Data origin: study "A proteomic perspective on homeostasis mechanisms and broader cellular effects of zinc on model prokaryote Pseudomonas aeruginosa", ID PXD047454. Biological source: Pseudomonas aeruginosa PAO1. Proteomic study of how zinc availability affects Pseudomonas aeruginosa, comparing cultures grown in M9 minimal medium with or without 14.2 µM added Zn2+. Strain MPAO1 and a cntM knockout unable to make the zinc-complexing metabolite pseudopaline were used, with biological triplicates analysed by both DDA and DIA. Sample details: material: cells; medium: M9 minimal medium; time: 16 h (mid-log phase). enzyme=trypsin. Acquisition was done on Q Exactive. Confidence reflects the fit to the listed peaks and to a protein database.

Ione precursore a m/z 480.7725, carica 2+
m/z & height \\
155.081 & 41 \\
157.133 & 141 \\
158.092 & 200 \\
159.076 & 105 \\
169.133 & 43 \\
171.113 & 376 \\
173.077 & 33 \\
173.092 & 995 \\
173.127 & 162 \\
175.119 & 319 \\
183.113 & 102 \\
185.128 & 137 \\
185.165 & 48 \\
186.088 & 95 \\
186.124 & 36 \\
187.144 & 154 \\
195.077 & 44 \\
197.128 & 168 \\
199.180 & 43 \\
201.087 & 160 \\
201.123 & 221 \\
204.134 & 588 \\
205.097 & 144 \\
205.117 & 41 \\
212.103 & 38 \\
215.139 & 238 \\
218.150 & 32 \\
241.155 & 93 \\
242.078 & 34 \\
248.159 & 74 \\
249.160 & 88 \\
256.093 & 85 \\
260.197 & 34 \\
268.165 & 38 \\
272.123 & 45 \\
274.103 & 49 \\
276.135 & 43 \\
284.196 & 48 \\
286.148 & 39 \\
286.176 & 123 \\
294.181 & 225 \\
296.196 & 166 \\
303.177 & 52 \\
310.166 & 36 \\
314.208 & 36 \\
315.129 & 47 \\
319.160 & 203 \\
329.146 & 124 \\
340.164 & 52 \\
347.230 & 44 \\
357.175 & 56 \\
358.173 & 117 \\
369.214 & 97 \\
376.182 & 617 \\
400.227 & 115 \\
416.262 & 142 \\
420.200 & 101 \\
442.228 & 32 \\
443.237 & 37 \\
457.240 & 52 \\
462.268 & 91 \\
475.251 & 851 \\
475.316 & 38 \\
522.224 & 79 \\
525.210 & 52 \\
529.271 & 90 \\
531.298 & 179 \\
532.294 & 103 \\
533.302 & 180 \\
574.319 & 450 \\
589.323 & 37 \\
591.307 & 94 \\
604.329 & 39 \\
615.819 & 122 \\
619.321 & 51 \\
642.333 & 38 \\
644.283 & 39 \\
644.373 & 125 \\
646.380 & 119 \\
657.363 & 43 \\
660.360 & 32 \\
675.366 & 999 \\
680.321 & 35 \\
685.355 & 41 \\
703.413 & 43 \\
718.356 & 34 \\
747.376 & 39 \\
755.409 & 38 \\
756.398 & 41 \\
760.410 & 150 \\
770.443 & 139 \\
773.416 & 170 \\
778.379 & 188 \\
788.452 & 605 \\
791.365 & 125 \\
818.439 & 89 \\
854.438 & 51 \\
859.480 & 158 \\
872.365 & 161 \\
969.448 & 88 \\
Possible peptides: {"TALTVVGDGK": "99%"}
PTMs: none; Elemental formula: C41H73N11O15; Theoretical neutral mass: 959.5288 Da; Mass error: +1.8 ppm; Bond coverage: 8 of 9; From protein: Small ribosomal subunit protein uS5 (rpsE, Q9HWF2); Location: 35-44; Specificity: one end was not made by the enzyme; Order not shown by the fragments: G9-K10
Labelled peaks: b2-H2O = 155.081 | internal AL-CO = 157.133 | b2 = 173.092 | internal TV-CO = 173.127 | internal TV-H2O = 183.113 | internal AL = 185.128 | y2-H2O = 186.124 | internal LT-CO = 187.144 | internal LT-H2O = 197.128 | internal TV = 201.123 | y2 = 204.134 | internal LT = 215.139 | b3-H2O = 268.165 | internal VGD = 272.123 | b3 = 286.176 | internal LTV-H2O = 296.196 | internal LTV = 314.208 | y3 = 319.160 | internal VGDG = 329.146 | y4-H2O = 358.173 | b4-H2O = 369.214 | y4 = 376.182 | y5-H2O = 457.240 | y5 = 475.251 | y6 = 574.319 | y7-H2O = 657.363 | y7 = 675.366 | y8-H2O = 770.443 | y8 = 788.452 | y9 = 859.480